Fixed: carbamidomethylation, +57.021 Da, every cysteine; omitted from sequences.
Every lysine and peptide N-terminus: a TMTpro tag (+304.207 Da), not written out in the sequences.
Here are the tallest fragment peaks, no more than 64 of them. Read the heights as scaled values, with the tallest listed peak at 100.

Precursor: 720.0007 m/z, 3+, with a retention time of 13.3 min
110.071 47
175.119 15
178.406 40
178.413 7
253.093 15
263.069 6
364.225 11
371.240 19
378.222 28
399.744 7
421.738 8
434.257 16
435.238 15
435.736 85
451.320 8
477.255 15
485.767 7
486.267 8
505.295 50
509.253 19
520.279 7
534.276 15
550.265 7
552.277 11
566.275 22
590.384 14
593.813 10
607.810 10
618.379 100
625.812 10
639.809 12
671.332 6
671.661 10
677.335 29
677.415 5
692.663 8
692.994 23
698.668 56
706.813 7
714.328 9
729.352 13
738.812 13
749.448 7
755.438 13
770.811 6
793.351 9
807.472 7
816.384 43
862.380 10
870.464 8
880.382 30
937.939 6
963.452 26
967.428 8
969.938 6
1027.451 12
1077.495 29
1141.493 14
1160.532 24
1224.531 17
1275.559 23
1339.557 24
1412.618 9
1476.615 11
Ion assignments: 175.12 (y1), 435.24 (y3), 550.27 (y4), 793.35 (y6), 880.38 (y7), 1027.45 (y8), 1141.49 (y9), 770.81 (y12 2+), 434.26 (b1), 505.30 (b2), 618.38 (b3), 755.44 (b4), 378.22 (b4 2+), 870.46 (b5), 435.74 (b5 2+), 509.25 (b6 2+), 566.28 (b7 2+), 639.81 (b8 2+), 862.38 (b12 2+), 371.24 (y3-CH4SO), 486.27 (y4-CH4SO), 729.35 (y6-CH4SO), 816.38 (y7-CH4SO), 963.45 (y8-CH4SO), 1077.50 (y9-CH4SO), 1224.53 (y10-CH4SO), 1339.56 (y11-CH4SO), 1476.62 (y12-CH4SO), 738.81 (y12-CH4SO 2+), 590.38 (a3), 698.67 (precursor-CH4SO 3+), 714.33 (precursor-NH3 3+), 253.09 (internal HD), 263.07 (internal DM(ox)), 110.07 (immonium H)
Match: EAIHDM(ox)NFSNEDM(ox)IR
P(correct): 0.99
Calculated monoisotopic mass: 2156.9791 Da | Error: +0.5 ppm | Precursor neutral mass: 2156.980 Da | Residues whose order the peaks leave open: N10-E11, M13-I14

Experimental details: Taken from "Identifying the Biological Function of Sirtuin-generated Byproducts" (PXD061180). The sample was sourced from Homo sapiens. Sample conditions: strain: HCT116; material: cell lysate; extract: soluble fraction after 48-58 °C heat gradient; multiplexed treatments: water control, O-acetyl-ADP-ribose, ADP-ribose, nicotinamide, NAD, AMP (1 mM each). The protease used was trypsin. Instrument: Orbitrap Fusion Lumos, HCD.